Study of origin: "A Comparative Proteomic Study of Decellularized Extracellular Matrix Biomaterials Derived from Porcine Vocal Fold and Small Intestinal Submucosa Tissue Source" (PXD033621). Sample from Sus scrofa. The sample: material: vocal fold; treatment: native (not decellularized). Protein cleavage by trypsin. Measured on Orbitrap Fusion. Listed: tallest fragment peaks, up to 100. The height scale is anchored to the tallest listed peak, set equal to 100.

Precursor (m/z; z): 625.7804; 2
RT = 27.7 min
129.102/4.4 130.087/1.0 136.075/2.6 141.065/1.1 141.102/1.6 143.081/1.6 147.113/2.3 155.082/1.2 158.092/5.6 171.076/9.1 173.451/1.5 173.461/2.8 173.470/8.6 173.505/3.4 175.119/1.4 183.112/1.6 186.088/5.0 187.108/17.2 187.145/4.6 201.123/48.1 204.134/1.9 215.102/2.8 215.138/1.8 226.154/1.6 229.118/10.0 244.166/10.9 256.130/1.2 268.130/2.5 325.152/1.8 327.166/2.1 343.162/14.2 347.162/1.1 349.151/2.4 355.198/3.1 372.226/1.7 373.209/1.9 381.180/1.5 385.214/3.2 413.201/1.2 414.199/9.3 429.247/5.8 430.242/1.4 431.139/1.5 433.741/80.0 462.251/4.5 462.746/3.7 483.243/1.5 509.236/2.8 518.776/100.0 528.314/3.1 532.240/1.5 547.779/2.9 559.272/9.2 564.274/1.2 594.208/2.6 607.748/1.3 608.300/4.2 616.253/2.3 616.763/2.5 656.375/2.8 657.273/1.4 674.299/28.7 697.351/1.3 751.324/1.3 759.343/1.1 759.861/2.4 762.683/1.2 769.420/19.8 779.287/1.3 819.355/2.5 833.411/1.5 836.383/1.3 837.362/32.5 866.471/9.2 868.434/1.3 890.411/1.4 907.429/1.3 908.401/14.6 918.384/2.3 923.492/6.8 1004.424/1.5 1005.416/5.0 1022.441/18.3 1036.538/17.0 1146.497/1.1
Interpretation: DINAYN[+0.9840]GEEPK, probability 99%
Formula: C53H79N13O22
Matched intensity: 37%
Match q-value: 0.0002
Order taken from the database: D1-I2, G7-E8
Peak assignments: 201.123 a2 | 837.362 y7 | 674.299 y6 | 1022.441 y9 | 908.401 y8 | 343.162 b3 | 244.166 y2 | 229.118 b2 | 414.199 b4 | 559.272 y5 | 1005.416 y9-NH3 | 129.102 y1-H2O | 355.198 y3-H2O | 136.075 imm. Y | 819.355 y7-H2O | 349.151 NAY internal | 147.113 y1 | 373.209 y3 | 325.152 b3-H2O | 226.154 y2-H2O | 431.139 N[+0.9840]GEE internal | 1004.424 y9-H2O | 657.273 y6-NH3 | 130.087 y1-NH3